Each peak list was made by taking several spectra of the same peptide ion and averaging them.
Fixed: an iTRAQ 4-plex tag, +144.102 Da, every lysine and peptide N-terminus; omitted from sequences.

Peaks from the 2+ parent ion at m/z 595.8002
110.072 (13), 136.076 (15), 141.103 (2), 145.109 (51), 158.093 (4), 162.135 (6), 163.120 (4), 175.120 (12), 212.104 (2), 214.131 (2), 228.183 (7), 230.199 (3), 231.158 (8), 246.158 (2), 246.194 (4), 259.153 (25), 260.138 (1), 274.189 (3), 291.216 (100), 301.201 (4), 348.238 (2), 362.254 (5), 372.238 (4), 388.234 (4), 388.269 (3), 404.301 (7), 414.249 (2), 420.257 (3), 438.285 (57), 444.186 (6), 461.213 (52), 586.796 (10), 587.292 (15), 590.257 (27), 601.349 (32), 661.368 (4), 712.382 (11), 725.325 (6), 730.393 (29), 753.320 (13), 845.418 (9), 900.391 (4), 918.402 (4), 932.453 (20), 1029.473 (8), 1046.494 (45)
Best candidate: NSDEYFK
How sure: secure, 99%
Monoisotopic mass: 1189.5859 Da; Bond coverage: 6 of 6; Protein: V-type proton ATPase catalytic subunit A (vapA, Q76NM6); Protein positions: 585-591; Species: Plasmodium falciparum
Assigned peaks:
y1: 291.216
y2: 438.285
y3: 601.349
y4: 730.393
y5: 845.418
y6: 932.453
b1: 259.153
b3: 461.213
b4: 590.257
b5: 753.320
b6: 900.391
y1-NH3: 274.189
y4-H2O: 712.382
b3-NH3: 444.186
a1: 231.158
a5: 725.325
p-H2O^2+: 586.796
p-NH3^2+: 587.292
Imm-Y: 136.076
tag ion: 145.109

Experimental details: The sample under study is from Plasmodium falciparum. Tandem mass spectra were obtained by HCD.